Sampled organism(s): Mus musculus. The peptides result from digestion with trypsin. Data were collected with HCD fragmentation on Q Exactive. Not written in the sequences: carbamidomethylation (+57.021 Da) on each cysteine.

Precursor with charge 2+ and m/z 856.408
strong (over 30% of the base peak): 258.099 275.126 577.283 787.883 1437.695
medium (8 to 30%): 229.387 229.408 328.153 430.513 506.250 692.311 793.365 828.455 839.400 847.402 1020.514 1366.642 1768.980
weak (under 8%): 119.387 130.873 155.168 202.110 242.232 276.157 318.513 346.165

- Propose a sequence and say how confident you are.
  {"HHAAYVNNLN(+0.98)ATEEK": "almost certain, 98%"}

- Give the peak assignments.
  275.13 b2 | 1437.70 y13 | 787.88 y14^2 | 577.28 y5 | 692.31 y6 | 328.15 b3-18 | 506.25 y4 | 847.40 prec-18^2 | 1366.64 y12 | 1020.51 b9 | 793.37 b7 | 346.17 b3 | 276.16 y2